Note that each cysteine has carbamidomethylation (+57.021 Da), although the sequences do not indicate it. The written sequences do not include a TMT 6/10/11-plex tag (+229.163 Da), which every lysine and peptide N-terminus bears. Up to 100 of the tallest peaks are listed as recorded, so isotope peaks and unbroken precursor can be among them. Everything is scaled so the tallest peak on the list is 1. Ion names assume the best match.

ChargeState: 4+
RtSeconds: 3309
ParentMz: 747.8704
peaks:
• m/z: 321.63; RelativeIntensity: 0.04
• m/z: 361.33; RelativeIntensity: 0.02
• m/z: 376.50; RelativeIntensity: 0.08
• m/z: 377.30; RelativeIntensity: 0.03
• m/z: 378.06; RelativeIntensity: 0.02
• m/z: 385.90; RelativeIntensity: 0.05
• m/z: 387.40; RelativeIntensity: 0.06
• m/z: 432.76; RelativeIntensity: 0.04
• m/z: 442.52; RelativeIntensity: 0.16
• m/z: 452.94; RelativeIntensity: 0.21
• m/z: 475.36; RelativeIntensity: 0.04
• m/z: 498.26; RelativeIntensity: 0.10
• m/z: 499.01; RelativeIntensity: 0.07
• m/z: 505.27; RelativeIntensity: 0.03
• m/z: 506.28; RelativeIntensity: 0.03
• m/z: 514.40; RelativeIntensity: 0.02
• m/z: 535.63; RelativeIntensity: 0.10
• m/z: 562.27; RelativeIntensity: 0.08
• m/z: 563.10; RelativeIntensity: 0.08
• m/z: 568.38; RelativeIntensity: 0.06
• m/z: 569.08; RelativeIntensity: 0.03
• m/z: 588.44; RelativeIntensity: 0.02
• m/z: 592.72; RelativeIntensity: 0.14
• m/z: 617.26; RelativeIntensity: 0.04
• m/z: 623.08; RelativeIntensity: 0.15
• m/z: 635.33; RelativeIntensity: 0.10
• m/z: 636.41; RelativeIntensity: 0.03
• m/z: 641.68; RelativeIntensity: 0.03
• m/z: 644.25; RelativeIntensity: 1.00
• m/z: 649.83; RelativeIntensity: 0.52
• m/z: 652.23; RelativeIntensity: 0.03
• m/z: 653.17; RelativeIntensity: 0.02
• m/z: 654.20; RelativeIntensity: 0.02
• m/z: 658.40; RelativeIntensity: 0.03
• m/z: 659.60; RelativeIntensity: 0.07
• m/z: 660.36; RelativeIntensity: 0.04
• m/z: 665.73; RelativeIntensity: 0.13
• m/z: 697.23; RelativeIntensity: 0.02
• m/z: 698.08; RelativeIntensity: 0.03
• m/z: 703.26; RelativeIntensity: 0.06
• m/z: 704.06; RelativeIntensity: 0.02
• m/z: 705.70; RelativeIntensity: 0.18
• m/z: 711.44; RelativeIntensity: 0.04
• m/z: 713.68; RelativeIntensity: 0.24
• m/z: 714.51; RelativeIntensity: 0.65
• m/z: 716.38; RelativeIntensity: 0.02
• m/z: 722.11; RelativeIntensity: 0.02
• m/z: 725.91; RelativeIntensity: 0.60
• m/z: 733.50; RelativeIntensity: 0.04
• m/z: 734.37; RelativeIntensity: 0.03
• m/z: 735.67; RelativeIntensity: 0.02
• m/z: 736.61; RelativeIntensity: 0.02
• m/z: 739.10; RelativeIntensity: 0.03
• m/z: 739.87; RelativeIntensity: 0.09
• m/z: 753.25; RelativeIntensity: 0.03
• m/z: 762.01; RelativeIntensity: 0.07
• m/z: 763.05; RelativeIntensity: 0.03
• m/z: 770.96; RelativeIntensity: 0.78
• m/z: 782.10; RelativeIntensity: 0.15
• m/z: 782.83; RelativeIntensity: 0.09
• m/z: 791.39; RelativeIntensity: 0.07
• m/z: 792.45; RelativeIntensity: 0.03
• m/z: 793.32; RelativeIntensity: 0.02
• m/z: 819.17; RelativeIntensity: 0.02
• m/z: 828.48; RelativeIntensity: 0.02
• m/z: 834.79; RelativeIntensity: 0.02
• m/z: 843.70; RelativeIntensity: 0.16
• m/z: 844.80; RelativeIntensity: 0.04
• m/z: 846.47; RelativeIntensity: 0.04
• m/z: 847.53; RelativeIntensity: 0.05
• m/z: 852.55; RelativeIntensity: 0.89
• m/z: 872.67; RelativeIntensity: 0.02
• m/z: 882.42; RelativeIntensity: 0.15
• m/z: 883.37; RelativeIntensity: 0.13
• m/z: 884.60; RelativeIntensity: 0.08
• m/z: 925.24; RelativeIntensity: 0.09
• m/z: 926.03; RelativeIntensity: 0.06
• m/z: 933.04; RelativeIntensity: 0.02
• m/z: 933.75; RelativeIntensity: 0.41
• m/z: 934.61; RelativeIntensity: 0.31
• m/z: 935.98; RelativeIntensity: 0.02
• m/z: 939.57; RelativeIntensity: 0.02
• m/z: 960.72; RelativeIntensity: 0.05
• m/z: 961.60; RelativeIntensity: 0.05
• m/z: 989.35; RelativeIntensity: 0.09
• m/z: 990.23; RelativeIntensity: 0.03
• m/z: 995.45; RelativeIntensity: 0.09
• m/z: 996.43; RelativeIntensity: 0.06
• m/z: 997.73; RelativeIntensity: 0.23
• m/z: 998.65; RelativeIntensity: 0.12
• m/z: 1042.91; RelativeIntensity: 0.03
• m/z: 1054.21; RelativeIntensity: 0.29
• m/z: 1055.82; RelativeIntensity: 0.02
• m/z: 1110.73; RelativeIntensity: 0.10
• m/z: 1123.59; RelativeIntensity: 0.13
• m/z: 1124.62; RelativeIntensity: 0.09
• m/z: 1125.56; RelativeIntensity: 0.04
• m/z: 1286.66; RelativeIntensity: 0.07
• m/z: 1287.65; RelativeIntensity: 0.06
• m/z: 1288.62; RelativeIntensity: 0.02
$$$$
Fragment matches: y5++ at 442.52, b6++ at 498.26, y2 at 505.27, b2 at 506.28, y6++ at 535.63, b3 at 635.33, b3 isotope at 636.41, y8++ at 649.83, y13+++ at 665.73, b10++ at 782.10, b5 at 882.42, y12++ at 933.75, b6 at 995.45, b6 isotope at 996.43, y13++ at 997.73, y14++ at 1054.21, b7 at 1123.59, b7 isotope at 1124.62, b8 at 1286.66, b8 isotope at 1287.65
First choice: EFESCIQYYLENNWLQHEK - confident, 99%
Modified residues: only the fixed ones | Bond coverage: 11 of 18 | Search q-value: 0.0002 | Protein match: Small ribosomal subunit protein mS29 (DAP3, P51398) | Species: Homo sapiens | Measured neutral mass: 2987.452 Da | Order not fixed by the main ion series: E1-F2, S4-C5, Y9-L10, L15-H17, E18-K19

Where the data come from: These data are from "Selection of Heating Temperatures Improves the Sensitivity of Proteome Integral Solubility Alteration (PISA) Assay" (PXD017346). The sample was prepared from Homo sapiens. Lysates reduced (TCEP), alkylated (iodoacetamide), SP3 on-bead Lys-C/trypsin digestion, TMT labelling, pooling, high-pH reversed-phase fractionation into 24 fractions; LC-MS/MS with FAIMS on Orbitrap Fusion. Sample details: material: cell line lysate. Digest: trypsin. The instrument in this experiment was Orbitrap Fusion; ions were fragmented by CID. Fragment tolerance: 0.5 m/z.